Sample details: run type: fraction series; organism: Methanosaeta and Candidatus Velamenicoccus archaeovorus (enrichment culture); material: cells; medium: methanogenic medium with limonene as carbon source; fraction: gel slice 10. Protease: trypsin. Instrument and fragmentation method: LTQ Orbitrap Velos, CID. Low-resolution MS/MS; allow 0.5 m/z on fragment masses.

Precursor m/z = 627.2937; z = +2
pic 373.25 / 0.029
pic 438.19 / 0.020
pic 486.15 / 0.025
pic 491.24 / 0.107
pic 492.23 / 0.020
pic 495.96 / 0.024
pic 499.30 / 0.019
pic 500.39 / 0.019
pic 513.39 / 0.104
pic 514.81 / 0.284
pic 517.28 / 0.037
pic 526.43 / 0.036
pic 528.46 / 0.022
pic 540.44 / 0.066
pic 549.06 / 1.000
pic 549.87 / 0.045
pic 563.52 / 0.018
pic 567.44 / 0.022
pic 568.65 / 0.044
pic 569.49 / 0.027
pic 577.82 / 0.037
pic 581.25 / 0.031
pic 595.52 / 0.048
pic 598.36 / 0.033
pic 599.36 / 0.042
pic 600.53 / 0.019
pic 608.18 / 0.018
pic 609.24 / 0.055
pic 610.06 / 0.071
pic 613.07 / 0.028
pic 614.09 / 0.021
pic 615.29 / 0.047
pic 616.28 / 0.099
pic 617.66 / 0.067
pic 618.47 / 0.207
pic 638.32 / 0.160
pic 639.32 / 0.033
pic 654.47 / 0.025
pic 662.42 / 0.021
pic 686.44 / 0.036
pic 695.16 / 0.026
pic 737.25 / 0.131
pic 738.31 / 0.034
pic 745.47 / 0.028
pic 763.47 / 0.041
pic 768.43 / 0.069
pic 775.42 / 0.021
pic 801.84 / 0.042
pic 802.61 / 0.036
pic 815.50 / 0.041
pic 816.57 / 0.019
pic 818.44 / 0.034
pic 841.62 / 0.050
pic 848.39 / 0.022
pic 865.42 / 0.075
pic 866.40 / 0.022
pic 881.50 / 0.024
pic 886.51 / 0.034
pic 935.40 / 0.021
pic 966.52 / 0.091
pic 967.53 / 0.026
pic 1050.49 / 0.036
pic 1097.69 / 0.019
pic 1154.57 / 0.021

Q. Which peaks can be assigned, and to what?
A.
* 491.24 = y5
* 492.23 = y5 iso1
* 499.30 = b5-18
* 517.28 = b5
* 549.06 = y10^2
* 577.82 = y11^2
* 598.36 = b6-18
* 599.36 = b6-17
* 600.53 = b6-17 iso1
* 616.28 = b6
* 618.47 = p-18^2
* 638.32 = y6
* 639.32 = y6 iso1
* 737.25 = y7
* 738.31 = y7 iso1
* 745.47 = b7-18
* 763.47 = b7
* 848.39 = y8-17
* 865.42 = y8
* 866.40 = y8 iso1
* 935.40 = b9
* 966.52 = y9
* 967.53 = y9 iso1
* 1050.49 = b10
* 1154.57 = y11

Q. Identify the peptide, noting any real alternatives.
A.
  VGMTQVFGDDGK [secure]

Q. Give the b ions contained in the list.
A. b5, b6, b7, b9 and b10.

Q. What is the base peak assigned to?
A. mz=549.06; ion=y10^2; description=the last 10 residues (MTQVFGDDGK), charge 2+

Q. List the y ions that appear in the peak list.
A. y5, y6, y7, y8, y9, y10 and y11.

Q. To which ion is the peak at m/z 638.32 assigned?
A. The annotation at m/z 638.32 is y6, which stands for the last 6 residues (FGDDGK), charge 1+.